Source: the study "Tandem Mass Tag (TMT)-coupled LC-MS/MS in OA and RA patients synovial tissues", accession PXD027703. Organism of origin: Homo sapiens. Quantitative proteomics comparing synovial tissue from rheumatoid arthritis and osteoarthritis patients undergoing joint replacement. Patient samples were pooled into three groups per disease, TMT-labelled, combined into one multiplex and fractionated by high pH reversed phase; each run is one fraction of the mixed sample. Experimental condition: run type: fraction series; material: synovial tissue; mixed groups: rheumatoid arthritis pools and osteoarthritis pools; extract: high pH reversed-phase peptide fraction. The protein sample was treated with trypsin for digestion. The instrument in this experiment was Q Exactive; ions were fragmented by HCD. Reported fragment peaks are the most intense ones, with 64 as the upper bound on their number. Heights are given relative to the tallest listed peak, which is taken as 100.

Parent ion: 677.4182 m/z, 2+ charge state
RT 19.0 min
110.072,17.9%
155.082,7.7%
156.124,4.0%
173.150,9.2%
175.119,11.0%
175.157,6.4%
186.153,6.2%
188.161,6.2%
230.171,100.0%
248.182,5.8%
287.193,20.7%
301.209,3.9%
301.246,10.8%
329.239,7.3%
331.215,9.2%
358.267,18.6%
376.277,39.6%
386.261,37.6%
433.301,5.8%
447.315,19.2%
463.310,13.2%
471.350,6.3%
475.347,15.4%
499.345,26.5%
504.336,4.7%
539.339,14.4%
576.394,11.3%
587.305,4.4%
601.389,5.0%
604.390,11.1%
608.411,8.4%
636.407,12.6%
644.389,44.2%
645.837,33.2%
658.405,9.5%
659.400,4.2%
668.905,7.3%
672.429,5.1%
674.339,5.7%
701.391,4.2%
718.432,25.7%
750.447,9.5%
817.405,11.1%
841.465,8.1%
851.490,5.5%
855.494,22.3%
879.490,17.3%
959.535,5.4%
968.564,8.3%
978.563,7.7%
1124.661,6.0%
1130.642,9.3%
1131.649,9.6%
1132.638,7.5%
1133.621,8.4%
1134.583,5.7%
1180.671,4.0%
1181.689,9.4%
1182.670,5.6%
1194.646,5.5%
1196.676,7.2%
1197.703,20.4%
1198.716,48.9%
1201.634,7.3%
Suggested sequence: [+229.1629]-GVLHNEVK[+229.1629], 0.99
Modified residues: a TMT 6/10/11-plex tag on the N-terminus and a TMT 6/10/11-plex tag on K8 | Calculated mass: 1352.8182 Da | Precursor error: +2.7 ppm | Backbone bonds with an ion: 7 of 7 | Precursor neutral mass: 1352.822 Da
Peak annotations:
- immonium H, 110.072
- intact tag, 230.171
- b1, 287.193
- a2, 358.267
- y1, 376.277
- b2, 386.261
- a3, 471.350
- y2, 475.347
- b3, 499.345
- y3, 604.390
- a4, 608.411
- b4, 636.407
- p-17^2, 668.905
- y4, 718.432
- b5, 750.447
- y5, 855.494
- b6, 879.490
- y6, 968.564
- b7, 978.563